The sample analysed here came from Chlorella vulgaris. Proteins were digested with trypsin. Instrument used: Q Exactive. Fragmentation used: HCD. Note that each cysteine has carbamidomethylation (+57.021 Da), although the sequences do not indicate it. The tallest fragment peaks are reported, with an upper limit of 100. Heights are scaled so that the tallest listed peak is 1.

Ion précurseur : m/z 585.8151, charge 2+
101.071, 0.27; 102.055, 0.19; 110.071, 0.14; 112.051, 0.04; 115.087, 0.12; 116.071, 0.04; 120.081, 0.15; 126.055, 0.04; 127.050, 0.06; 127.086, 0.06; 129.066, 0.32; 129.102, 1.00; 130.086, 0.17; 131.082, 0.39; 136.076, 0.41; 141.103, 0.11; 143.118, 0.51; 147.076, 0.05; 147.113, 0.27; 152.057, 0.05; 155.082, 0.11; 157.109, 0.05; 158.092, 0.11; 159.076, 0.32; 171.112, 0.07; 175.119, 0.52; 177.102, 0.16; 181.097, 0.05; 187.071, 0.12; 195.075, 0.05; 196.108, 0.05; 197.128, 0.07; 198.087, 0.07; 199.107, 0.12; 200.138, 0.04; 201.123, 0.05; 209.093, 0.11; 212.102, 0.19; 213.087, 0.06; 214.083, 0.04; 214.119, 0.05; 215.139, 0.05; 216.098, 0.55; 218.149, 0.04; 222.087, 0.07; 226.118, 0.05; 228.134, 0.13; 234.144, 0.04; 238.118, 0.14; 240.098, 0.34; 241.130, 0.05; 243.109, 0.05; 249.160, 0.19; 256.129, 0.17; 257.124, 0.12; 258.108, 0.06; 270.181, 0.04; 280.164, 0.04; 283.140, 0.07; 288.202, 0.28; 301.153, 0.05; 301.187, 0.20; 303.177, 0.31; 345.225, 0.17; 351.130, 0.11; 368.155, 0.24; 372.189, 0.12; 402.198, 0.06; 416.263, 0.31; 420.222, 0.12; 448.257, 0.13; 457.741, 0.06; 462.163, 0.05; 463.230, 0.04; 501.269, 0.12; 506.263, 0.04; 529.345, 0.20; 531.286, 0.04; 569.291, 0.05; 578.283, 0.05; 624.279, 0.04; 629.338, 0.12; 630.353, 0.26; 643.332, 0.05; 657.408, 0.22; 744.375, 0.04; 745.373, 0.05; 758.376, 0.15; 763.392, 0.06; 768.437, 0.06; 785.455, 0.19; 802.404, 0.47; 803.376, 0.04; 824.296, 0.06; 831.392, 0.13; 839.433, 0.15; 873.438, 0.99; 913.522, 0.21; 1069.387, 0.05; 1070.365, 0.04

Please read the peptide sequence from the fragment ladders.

Since the precursor at m/z 585.8151 has charge 2+, its neutral mass is 1169.616 Da.

The y series is read from the C-terminus and starts from water plus a proton (19.018):
y1 175.119: +156.101 = R
y2 303.177: +128.058 = Q
y3 416.263: +113.086 = L/I
y4 529.345: +113.082 = L/I
y5 657.408: +128.063 = Q
y6 785.455: +128.047 = Q
y7 913.522: +128.067 = Q
Intact peptide (MH+) less the final y ion: 257.10 = a gap, perhaps A + W, or C(+57.02) + P, or E + Q

Partial sequence: [257.10 Da]QQQLLQR. L stands for leucine or isoleucine, which have the same mass.

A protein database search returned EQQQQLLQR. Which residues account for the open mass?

EQ weighs 257.101, for the gap of 257.10.
Peptide mass: 1169.615 Da (calculated).

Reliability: 99%
Labelled peaks:
  175.12 y1
  303.18 y2
  416.26 y3
  529.35 y4
  657.41 y5
  785.46 y6
  913.52 y7
  258.11 b2
  157.11 y1-H2O
  158.09 y1-NH3
  768.44 y6-NH3
  240.10 b2-H2O
  368.16 b3-H2O
  624.28 b5-H2O
  102.06 a1
  101.07 imm. Q